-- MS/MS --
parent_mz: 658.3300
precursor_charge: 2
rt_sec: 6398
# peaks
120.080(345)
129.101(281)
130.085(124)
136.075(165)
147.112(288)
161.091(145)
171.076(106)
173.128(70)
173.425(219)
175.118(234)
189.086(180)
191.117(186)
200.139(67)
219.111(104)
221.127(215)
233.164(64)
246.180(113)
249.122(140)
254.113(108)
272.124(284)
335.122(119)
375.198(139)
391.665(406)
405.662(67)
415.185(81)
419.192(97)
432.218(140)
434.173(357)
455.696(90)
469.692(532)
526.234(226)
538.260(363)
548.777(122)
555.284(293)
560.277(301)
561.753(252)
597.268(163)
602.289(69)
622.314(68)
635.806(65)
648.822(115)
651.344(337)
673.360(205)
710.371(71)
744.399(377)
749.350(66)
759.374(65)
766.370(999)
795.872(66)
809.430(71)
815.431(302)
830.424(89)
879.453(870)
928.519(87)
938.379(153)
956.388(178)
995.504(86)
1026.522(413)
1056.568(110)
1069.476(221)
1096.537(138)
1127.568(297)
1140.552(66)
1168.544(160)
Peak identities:
175.118,y1
375.198,y3
538.260,y4
651.344,y5
766.370,y6
879.453,y7
1026.522,y8
1127.568,y9
189.086,b2
749.350,y6-NH3
555.284,y9-H2O++
171.076,b2-H2O
272.124,b3-H2O
419.192,b4-H2O
161.091,a2
221.127,int. TF-CO
249.122,int. TF
120.080,imm. F
136.075,imm. Y
Assignment: TSTFLDIYAER, 50% or TSTFIDIYAER, 50%

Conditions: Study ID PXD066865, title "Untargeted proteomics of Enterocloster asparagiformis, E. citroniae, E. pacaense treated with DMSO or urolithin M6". Anaerobic cultures treated 4 h with 50 µM urolithin M6 or DMSO; cells pelleted, PBS-washed, sonicated in Tris/NaCl lysis buffer with protease inhibitors; soluble proteins analysed by untargeted LC-MS/MS on an Orbitrap Fusion. The sample: material: cell lysate; treatment: vehicle (DMSO); time: 4 h. The digestion used trypsin. The peptides were measured on Orbitrap Fusion.